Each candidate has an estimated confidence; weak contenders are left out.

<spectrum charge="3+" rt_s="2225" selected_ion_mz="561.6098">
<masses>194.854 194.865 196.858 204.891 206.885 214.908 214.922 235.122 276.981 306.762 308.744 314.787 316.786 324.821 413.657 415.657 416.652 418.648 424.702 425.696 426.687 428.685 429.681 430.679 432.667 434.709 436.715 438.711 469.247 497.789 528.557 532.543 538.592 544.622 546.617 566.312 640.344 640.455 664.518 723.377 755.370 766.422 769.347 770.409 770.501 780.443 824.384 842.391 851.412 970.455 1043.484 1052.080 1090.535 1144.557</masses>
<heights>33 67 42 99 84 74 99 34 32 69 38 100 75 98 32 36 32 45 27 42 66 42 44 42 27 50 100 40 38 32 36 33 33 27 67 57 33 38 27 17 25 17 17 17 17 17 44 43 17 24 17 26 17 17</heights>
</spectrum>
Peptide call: GRLPSES[Formyl]SQFPHGQK [long shot, 35%] or something unlisted [likely, 65%]
Precursor neutral mass: 1681.808 Da
Fragment annotation: 469.247 -> y4, 566.312 -> y5, 1043.484 -> y9, 640.344 -> b6, 755.370 -> b7, 842.391 -> b8, 970.455 -> b9, 824.384 -> b8-H2O

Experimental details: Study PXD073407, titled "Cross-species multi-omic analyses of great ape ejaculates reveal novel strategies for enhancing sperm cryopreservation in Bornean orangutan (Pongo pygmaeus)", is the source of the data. Species listed for the study: Pan troglodytes and Pongo pygmaeus. Sample conditions: material: sperm cells. The protease here was trypsin. Mass spectrometer used: Orbitrap Fusion.